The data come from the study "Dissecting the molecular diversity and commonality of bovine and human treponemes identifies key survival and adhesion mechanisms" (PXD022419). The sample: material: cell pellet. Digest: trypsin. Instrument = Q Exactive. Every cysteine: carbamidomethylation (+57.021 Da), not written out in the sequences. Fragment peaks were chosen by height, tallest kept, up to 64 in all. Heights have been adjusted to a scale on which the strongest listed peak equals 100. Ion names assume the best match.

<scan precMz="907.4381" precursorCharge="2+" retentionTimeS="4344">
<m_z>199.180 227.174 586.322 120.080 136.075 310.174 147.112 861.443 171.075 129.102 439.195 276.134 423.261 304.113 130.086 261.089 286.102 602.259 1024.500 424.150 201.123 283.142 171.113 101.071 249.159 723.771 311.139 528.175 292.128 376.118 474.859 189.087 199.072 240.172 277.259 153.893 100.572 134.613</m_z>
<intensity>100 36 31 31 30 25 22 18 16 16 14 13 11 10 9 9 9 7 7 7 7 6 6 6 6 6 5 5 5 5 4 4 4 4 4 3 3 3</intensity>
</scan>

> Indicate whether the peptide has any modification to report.
Nope.

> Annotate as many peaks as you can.
y1 +K	147.112
y2 +Y	310.174
y3 +L	423.261
y4 +Y	586.322
y6 +FQ	861.443
y7 +Y	1024.500
b2 +IL	227.174
y1-H2O	129.102
y1-NH3	130.086
a2	199.180
internal ST-H2O	171.075
internal ST	189.087
internal LS	201.123
internal ME	261.089
internal FQ	276.134
internal YF-CO	283.142
internal STD-H2O	286.102
internal QY	292.128
internal STD	304.113
internal YF	311.139
internal DME	376.118
internal MEY	424.150
internal YFQ	439.195
internal YFQY	602.259
Imm-Q	101.071
Imm-F	120.080
Imm-Y	136.075

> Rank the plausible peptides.
ILSTDMEYFQYLYK
How sure: very strong, 99%

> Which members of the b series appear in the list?
b2.

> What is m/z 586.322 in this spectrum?
The annotation at m/z 586.322 is y4, which stands for the last 4 residues (YLYK), charge 1+.

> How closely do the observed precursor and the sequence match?
Calculation gives m/z 907.4395, hence an error of -1.5 ppm.

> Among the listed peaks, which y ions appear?
y1, y2, y3, y4, y6 and y7.